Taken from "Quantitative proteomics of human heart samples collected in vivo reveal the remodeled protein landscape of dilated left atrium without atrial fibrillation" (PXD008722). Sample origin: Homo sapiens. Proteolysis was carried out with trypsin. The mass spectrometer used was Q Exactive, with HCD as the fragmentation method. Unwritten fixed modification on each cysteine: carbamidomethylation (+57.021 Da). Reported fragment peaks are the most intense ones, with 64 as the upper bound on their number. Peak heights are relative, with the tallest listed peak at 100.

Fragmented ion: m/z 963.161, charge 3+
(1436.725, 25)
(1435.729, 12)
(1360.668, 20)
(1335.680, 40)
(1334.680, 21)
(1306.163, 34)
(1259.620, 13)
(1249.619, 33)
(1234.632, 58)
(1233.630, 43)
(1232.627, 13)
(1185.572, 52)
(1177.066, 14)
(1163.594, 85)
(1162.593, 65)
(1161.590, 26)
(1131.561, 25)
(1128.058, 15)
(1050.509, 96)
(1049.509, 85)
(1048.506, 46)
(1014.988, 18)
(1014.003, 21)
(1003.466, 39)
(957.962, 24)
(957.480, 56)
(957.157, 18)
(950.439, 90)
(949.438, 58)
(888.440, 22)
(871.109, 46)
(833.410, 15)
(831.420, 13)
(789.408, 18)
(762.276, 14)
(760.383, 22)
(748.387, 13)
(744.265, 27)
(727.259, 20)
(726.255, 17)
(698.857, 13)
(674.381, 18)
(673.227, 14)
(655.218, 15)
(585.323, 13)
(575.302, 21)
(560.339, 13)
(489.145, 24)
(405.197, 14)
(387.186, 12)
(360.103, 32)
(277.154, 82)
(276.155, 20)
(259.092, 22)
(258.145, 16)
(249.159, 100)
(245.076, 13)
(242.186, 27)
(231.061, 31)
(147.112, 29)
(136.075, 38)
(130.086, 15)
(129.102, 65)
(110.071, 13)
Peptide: YILKDDILHDTSLTQKDQGQGLEEK (confidence 99%)
Mods: none | Theoretical neutral mass: 2886.4611 Da | Intensity explained: 47% | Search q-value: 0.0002 | From protein: Cardiomyopathy-associated protein 5 (CMYA5, Q8N3K9) | Residues: 3241-3265 | Taxon: Homo sapiens | Residues whose order the peaks leave open: Y1-I2, L8-D10, T11-L13, G19-Q20, G21-L22
Fragment annotation:
147.11  y1
276.16  y2
405.20  y3
575.30  y5
760.38  y7
888.44  y8
1003.47  y9
1131.56  y10
1259.62  y11
1360.67  y12
831.42  y15++
1014.00  y18++
1128.06  y20++
1185.57  y21++
1249.62  y22++
833.41  y22+++
1306.16  y23++
871.11  y23+++
277.15  b2
748.39  b6
129.10  y1-H2O
130.09  y1-NH3
258.15  y2-H2O
387.19  y3-H2O
698.86  b12-H2O++
1233.63  b22-NH3++
249.16  a2
957.16  precursor-H2O+++
231.06  internal DD
242.19  internal LK
259.09  internal EE
110.07  imm H
136.08  imm Y